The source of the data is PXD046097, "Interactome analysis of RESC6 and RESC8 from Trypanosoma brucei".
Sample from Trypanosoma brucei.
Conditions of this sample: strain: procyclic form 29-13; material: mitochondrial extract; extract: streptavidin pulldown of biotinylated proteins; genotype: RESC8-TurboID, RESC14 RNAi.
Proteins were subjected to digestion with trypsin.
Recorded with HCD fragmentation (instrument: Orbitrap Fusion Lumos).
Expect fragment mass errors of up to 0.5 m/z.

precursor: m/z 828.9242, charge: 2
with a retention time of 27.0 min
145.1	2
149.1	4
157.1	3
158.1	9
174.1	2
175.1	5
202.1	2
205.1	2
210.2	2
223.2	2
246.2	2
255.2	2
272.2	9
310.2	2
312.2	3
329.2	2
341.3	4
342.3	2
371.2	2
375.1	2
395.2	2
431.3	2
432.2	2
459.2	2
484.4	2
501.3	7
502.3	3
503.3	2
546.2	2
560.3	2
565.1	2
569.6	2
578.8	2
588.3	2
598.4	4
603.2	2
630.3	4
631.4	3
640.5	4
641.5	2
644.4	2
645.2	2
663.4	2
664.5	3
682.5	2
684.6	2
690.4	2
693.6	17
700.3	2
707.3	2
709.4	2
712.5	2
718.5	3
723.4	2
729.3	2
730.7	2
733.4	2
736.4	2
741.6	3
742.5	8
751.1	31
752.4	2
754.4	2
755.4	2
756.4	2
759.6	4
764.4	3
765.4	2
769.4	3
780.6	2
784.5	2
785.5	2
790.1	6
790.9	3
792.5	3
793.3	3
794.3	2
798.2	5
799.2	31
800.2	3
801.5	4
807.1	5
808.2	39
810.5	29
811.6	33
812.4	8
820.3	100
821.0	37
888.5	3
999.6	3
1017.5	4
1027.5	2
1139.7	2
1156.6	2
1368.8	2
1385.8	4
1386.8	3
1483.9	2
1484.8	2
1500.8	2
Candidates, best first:
  RDVLREEEEATGPR, 0.99
Mass error: +6.7 ppm
Bonds covered: 8 of 13
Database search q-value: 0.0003
Measured neutral mass: 1655.834 Da
Order not shown by the fragments: D2-R5, A10-T11, G12-P13
Peaks accounted for: 158.1 -> y1-NH3, 175.1 -> y1, 272.2 -> b2 or y2, 312.2 -> y3-NH3, 329.2 -> y3, 501.3 -> y5, 502.3 -> y5 iso1, 630.3 -> y6, 640.5 -> b5, 641.5 -> b5 iso1, 693.6 -> y12 2+ or b12 2+, 751.1 -> y13 2+, 759.6 -> y7, 769.4 -> b6, 820.3 -> parent-H2O 2+, 888.5 -> y8, 1017.5 -> y9, 1500.8 -> y13